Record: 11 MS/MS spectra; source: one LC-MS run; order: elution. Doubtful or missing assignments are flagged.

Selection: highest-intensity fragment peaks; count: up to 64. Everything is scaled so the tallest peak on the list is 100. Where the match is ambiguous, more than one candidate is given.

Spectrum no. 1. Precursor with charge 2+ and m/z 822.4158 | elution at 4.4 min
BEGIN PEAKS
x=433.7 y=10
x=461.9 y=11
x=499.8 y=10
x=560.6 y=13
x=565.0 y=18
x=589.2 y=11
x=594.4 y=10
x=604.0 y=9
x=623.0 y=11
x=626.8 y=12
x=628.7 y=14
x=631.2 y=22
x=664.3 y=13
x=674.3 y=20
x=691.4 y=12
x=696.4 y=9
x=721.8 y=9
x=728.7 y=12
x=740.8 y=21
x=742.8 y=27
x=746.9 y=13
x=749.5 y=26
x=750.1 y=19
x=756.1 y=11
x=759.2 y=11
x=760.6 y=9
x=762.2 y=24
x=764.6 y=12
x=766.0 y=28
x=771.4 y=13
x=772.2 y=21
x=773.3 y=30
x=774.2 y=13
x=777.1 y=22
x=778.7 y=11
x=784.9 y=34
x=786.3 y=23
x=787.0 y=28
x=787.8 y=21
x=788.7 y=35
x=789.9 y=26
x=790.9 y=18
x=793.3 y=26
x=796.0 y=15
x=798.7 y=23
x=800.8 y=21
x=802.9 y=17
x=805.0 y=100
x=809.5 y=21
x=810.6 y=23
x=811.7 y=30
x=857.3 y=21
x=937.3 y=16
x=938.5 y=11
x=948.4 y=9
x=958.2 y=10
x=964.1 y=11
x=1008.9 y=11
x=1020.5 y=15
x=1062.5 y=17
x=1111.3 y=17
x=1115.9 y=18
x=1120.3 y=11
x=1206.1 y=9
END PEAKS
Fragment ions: none made
Proposed sequence: unassigned

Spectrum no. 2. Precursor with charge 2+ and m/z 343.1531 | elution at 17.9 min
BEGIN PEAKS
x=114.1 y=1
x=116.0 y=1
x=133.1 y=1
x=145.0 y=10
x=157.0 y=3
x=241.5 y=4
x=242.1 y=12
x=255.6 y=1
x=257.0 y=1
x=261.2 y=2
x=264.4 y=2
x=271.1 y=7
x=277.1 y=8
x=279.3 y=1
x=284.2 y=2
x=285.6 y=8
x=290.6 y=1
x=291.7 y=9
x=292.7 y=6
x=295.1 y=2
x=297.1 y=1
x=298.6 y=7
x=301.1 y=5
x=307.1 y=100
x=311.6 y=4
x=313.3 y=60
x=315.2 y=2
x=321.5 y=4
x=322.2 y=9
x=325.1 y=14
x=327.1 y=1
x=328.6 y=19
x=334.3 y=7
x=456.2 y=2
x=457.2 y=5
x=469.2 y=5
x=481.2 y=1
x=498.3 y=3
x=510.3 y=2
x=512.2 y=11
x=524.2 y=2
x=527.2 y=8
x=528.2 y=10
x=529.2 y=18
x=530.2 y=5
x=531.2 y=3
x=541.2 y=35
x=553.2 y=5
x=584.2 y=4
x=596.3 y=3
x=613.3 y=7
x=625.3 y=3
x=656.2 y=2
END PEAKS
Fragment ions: none made
Proposed sequence: unknown

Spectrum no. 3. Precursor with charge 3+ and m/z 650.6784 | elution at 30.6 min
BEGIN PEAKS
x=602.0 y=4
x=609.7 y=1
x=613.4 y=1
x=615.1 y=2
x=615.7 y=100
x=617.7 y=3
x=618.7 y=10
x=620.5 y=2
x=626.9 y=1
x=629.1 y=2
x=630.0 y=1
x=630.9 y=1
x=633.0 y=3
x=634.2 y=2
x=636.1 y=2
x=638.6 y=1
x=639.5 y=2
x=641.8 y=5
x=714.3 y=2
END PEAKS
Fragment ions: none made
Proposed sequence: unknown

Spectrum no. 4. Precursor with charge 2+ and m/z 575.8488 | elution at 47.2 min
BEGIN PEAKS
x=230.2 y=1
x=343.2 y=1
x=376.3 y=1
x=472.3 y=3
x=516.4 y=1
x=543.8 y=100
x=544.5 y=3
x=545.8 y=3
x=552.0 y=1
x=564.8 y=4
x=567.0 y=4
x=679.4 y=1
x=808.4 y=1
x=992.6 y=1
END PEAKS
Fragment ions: 343.2 = b1; 472.3 = b2; 567.0 = prec-H2O²⁺
Proposed sequence: (+229.16)-LERGPPPR 70%; other 30%

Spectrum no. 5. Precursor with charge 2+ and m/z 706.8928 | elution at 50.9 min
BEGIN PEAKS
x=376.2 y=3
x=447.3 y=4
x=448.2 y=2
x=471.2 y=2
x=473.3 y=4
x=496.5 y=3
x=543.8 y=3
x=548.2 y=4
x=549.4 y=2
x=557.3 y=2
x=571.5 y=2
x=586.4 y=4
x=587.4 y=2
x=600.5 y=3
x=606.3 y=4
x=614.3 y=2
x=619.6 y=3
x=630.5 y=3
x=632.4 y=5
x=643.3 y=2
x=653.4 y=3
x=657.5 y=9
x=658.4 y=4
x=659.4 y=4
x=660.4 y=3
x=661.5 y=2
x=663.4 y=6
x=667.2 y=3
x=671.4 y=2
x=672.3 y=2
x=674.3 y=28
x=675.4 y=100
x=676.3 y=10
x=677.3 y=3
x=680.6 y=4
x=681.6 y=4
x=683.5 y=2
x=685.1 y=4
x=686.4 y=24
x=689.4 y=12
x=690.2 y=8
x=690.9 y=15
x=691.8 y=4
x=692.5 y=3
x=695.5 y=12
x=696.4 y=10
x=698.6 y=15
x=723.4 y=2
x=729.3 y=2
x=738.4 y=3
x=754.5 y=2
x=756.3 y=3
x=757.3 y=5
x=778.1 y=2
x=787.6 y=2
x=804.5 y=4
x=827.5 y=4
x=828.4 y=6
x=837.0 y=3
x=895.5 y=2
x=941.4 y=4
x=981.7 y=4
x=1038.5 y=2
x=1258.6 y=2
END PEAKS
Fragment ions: none made
Proposed sequence: no peptide assigned

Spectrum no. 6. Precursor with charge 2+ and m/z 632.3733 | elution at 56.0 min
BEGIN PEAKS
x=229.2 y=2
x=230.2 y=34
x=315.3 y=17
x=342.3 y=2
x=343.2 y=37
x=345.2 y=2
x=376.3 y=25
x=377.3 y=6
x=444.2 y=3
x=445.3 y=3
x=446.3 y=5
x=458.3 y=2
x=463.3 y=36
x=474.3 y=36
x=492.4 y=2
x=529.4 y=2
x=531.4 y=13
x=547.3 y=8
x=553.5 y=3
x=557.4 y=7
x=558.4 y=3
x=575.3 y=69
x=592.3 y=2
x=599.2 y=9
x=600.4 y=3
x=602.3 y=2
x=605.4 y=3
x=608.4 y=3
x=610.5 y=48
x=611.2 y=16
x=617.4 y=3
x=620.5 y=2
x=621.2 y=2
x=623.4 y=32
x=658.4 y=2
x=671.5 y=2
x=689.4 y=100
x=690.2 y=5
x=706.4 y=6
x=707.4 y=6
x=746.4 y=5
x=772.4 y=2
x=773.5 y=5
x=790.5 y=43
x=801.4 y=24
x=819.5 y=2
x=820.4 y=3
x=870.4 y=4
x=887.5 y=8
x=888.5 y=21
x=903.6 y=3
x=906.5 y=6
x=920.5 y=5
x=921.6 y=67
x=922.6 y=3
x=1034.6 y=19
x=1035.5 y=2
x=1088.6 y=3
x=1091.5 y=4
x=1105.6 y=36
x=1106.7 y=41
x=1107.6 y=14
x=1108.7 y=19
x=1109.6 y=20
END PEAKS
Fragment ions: 376.3 = y1; 463.3 = y2; 592.3 = y3; 689.4 = y4; 345.2 = y4²⁺; 790.5 = y5; 921.6 = y6; 343.2 = b1; 474.3 = b2; 575.3 = b3; 801.4 = b5; 888.5 = b6; 445.3 = y2-H2O; 671.5 = y4-H2O; 772.4 = y5-H2O; 557.4 = b3-H2O; 870.4 = b6-H2O; 315.3 = a1; 547.3 = a3; 623.4 = prec-H2O²⁺; 377.3 = y1 isotope; 558.4 = b3-H2O isotope; 690.2 = y4 isotope; 922.6 = y6 isotope
Proposed sequence: (+229.16)-LMTPESK(+229.16) 95%

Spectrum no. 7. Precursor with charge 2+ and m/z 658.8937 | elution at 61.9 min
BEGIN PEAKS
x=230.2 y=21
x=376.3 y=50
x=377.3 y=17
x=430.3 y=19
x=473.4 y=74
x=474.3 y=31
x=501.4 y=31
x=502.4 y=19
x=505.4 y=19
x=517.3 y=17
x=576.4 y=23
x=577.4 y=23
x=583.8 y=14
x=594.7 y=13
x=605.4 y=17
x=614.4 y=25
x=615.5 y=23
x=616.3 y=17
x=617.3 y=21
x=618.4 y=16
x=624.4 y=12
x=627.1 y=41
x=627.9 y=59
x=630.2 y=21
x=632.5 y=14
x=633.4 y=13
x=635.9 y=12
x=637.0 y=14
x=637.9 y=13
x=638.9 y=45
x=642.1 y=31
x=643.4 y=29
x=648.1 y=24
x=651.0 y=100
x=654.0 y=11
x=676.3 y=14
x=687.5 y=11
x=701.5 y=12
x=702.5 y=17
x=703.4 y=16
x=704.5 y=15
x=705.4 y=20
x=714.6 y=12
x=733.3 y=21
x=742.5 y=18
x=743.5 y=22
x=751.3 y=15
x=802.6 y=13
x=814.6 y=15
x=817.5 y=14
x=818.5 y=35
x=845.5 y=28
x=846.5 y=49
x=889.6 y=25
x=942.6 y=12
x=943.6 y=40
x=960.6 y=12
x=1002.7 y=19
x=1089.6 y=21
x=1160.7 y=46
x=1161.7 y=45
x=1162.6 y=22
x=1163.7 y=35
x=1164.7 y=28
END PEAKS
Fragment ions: none made
Proposed sequence: unknown

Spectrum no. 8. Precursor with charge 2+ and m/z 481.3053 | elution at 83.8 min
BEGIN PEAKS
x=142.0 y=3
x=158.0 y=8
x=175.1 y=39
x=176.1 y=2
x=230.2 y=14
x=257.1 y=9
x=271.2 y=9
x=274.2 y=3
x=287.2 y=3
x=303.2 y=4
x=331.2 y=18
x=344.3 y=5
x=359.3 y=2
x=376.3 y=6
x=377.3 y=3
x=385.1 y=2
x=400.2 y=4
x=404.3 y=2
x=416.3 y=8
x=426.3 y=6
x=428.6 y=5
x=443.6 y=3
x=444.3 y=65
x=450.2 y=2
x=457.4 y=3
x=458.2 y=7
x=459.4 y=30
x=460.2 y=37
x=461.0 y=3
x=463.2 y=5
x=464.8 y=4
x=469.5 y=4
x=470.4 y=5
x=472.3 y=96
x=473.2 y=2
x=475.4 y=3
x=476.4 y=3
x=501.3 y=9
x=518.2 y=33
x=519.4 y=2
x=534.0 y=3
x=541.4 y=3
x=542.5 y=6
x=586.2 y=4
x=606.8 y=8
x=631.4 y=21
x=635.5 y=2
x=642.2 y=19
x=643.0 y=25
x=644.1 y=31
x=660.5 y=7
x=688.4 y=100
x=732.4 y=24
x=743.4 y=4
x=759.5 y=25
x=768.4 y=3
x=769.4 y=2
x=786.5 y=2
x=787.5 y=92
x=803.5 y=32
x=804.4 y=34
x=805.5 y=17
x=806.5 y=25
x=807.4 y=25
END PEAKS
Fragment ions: none made
Proposed sequence: unassigned

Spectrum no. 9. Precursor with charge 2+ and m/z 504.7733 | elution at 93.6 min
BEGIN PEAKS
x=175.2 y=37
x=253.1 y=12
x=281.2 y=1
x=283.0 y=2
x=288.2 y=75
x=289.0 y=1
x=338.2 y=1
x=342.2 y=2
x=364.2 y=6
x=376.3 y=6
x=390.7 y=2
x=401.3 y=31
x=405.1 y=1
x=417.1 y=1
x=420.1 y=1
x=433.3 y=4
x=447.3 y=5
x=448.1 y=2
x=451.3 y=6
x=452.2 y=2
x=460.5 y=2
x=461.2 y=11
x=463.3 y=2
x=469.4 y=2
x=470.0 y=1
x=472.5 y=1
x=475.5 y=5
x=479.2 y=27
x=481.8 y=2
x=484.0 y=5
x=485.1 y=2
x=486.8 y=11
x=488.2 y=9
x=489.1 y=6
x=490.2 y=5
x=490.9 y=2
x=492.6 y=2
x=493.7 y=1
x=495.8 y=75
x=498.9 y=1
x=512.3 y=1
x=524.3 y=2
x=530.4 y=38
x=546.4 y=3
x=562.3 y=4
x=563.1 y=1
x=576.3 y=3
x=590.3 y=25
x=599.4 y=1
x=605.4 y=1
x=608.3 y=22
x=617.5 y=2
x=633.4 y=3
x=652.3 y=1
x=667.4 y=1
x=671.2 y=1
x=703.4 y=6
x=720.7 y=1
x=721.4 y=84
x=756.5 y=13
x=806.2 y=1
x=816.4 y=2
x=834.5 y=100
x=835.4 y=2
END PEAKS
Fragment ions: none made
Proposed sequence: no confident match

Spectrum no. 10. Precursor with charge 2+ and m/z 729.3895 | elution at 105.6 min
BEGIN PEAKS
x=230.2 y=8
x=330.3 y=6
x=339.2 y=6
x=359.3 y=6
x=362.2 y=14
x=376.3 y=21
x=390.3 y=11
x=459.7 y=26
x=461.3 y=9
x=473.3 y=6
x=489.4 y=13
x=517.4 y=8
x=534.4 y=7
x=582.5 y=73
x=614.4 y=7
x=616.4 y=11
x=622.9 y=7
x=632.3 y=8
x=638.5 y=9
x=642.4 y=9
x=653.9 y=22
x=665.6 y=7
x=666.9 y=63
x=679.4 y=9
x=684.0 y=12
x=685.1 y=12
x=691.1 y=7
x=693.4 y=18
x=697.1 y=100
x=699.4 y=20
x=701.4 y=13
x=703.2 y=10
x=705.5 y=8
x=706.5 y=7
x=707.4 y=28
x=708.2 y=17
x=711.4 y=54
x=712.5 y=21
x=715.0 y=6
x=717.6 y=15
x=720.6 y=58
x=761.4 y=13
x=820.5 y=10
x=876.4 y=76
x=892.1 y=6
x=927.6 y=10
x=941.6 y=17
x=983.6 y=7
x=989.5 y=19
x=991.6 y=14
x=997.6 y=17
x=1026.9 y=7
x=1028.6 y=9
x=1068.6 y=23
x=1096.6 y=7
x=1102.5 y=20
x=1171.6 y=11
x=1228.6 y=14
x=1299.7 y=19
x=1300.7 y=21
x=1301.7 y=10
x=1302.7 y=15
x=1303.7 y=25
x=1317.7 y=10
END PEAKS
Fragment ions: none made
Proposed sequence: unknown

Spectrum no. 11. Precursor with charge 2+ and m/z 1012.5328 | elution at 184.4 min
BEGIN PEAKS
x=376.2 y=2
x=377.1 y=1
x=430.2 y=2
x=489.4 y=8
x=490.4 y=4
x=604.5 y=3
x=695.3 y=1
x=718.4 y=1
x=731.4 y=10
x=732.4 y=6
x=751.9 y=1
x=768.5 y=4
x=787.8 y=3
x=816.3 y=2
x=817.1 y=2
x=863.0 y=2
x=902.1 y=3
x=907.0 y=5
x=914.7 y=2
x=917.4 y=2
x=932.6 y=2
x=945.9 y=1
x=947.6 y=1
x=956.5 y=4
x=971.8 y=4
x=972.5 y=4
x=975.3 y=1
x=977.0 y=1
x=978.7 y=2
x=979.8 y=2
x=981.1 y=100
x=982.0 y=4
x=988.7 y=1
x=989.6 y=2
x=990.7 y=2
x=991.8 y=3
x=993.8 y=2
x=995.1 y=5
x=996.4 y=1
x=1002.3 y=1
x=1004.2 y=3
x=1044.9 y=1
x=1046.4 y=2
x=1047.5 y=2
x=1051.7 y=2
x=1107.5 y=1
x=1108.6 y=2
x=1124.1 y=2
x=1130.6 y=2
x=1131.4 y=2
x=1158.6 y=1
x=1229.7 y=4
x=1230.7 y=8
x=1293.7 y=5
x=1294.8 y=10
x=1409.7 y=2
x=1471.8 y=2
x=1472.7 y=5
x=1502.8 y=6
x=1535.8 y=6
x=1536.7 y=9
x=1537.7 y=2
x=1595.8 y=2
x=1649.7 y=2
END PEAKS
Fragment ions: none made
Proposed sequence: no reliable match

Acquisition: organism=Homo sapiens. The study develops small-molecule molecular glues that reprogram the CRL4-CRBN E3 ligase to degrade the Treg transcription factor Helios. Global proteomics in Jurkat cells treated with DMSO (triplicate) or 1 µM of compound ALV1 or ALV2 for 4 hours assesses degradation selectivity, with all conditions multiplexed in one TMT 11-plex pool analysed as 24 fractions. Conditions of this sample: run type: fraction series; strain: Jurkat; material: cells; health: T-cell acute lymphoblastic leukemia cell line; time: 4 hours; tmt channels: vehicle (DMSO) x3, ALV1 1 µM, ALV2 1 µM; fraction: 7. For digestion, trypsin was used. Mass spectrometer Orbitrap Fusion Lumos, fragmentation CID. The fragment scans are low resolution (about ±0.5 m/z).